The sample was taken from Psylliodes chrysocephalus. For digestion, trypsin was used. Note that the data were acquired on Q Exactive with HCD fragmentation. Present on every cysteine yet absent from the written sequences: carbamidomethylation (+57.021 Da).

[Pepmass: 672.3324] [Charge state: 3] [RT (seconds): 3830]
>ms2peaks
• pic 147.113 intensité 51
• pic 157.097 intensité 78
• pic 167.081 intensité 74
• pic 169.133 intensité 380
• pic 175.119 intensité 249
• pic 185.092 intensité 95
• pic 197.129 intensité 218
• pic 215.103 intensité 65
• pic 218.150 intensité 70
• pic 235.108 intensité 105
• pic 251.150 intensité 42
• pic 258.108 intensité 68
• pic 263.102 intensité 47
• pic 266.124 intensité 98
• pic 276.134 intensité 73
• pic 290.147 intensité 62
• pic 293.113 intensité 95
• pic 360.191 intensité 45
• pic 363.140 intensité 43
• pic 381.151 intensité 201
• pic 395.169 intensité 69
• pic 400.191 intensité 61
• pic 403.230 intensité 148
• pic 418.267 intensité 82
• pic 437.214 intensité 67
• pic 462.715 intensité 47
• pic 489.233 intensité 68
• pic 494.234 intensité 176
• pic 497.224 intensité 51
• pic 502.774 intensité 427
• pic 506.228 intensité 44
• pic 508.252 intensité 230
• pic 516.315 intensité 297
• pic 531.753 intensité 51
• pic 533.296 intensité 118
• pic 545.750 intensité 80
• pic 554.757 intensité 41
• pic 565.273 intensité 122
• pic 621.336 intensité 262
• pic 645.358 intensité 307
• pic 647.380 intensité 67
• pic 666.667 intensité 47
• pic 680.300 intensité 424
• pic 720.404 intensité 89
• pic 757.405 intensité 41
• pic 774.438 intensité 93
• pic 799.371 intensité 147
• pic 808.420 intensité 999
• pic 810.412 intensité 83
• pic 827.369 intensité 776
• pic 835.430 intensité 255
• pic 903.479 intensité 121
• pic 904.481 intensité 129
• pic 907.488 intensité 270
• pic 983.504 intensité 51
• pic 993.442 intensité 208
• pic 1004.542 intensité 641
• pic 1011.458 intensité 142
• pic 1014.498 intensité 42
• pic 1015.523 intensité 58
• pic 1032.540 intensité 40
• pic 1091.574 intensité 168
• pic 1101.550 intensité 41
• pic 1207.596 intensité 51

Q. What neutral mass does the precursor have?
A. 2013.975 Da, calculated as (m/z − 1.00728) × 3.

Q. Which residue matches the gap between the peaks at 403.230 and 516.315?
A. Taking the difference yields 113.085, in agreement with leucine or isoleucine (L/I), residue mass 113.084.

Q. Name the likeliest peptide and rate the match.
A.
* NEHLADFPSPVYELIDR: very high

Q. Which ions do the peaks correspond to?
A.
- 157.097: internal-PS-CO
- 167.081: internal-PS-H2O
- 169.133: internal-PV-CO
- 175.119: y1
- 185.092: internal-PS
- 197.129: internal-PV
- 235.108: internal-DF-CO
- 251.150: internal-HL
- 263.102: internal-DF
- 290.147: y2
- 293.113: internal-YE
- 360.191: internal-PVY
- 363.140: b3-H2O
- 381.151: b3
- 403.230: y3
- 437.214: internal-HLAD
- 462.715: b8^2
- 489.233: internal-PVYE
- 494.234: b4
- 497.224: b9-H2O^2
- 502.774: y8^2
- 506.228: b9^2
- 516.315: y4
- 545.750: b10-H2O^2
- 554.757: b10^2
- 565.273: b5
- 645.358: y5
- 680.300: b6
- 799.371: a7
- 808.420: y6
- 827.369: b7
- 907.488: y7
- 993.442: b9-H2O
- 1004.542: y8
- 1011.458: b9
- 1091.574: y9
Likely interfering peptide: HQEIIVDFQEQIDSLAK, 3+, precursor 671.68. Ions: y1 147.113, y2 218.150, b2 266.124, b3 395.169, y4 418.267, b4 508.252, y5 533.296, b5 621.336, b6 720.404, y7 774.438, b7 835.430, y8 903.479